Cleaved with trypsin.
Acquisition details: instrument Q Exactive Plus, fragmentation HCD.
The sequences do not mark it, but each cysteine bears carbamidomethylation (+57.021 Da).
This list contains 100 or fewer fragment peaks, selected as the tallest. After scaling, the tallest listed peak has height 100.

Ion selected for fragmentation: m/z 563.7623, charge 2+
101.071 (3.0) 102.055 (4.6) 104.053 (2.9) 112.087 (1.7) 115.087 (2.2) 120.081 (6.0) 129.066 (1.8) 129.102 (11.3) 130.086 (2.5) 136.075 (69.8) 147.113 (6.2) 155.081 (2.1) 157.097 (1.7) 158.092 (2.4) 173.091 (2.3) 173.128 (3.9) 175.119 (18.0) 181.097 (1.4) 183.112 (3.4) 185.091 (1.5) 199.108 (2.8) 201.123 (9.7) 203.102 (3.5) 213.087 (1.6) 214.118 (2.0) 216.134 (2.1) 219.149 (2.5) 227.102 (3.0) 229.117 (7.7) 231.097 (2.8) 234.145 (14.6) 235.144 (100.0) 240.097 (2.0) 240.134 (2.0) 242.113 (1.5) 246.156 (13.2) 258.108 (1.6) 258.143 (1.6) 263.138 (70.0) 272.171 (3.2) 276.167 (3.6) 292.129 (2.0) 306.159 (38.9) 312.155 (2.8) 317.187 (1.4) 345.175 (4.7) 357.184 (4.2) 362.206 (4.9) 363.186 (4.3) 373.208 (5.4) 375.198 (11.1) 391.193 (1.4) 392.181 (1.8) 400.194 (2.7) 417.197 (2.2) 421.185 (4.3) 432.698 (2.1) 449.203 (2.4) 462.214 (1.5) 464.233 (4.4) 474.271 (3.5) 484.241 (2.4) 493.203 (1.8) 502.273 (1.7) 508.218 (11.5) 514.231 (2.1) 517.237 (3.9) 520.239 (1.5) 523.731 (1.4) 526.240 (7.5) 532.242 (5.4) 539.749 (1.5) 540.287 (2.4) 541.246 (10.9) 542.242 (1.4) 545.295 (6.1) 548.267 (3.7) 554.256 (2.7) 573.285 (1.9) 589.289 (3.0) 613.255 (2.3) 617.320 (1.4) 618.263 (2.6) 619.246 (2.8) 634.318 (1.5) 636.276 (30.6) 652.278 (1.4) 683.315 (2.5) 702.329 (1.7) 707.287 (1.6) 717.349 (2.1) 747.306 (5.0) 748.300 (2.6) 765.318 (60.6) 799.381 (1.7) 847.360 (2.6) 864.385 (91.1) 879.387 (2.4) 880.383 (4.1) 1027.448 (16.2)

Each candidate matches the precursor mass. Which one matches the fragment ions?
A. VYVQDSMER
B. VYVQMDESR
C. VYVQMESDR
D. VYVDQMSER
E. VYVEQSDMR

E

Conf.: very strong, 99%
What each peak is:
y1 175.119
y2 306.159
y3 421.185
y4 508.218
y5 636.276
y6 765.318
y7 864.385
y7++ 432.698
y8 1027.448
y8++ 514.231
b2 263.138
b3 362.206
y1-NH3 158.092
y5-H2O 618.263
y5-NH3 619.246
y6-H2O 747.306
y7-NH3 847.360
a2 235.144
internal-VE-CO 201.123
internal-VE 229.117
internal-EQ-H2O 240.097
internal-EQ 258.108
internal-YVE 392.181
internal-YVEQ 520.239
immonium Q 101.071
immonium E 102.055
immonium M 104.053
immonium R-NH3 112.087
immonium Y 136.075
Likely also present: TEEKFEDTKDTEPEAEPEK (4+, m/z 563.76): y1 147.113, b2 231.097, y3 373.208, y5 573.285, y6 702.329, y7 799.381